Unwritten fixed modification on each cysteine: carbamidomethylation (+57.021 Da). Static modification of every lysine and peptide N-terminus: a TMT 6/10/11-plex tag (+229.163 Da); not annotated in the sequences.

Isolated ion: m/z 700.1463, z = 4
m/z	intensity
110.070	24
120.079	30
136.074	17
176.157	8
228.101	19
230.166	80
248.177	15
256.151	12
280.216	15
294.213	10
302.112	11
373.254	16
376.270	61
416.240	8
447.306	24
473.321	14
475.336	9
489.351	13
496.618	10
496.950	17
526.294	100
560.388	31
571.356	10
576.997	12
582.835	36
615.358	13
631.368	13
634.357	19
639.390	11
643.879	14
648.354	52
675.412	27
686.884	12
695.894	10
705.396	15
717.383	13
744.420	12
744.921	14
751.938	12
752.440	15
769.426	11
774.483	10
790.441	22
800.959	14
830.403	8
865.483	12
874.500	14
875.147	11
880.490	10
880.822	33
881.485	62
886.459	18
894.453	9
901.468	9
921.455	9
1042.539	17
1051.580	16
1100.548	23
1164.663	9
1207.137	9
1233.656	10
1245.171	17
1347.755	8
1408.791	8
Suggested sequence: KWYDLMIQNKDDLAK
Reliability: 0.99
Modifications: only the fixed ones
Chemical formula: C117[13C]16H213N25[15N]4O33S
Precursor error: -16.4 ppm
Cleavages seen: 11 of 14
Residues the ladder does not order: W2-D4, N9-K10
Assignments:
526.294  b4(2+)
230.166  whole tag
376.270  y1
648.354  b6(2+)
582.835  b5(2+)
560.388  y3
675.412  y4
447.306  y2
790.441  y5
136.074  Y immonium
1051.580  b4
752.440  y9(2+) iso1
631.368  y7(2+)
751.938  y9(2+)
686.884  y8-NH3(2+)
865.483  y11-NH3(2+)
695.894  parent-NH3(4+)
294.213  b1(2+)
1164.663  b5
1408.791  b7

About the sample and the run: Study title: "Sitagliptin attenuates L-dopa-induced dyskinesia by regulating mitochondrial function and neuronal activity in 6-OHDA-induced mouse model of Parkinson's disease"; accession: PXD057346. Biological source: Mus musculus. The sample: run type: fraction series; material: striatum; mixed conditions: vehicle + L-dopa and sitagliptin + L-dopa; fraction: fraction 01. Proteins were proteolysed with trypsin. Instrument and fragmentation method: Orbitrap Exploris 240, HCD.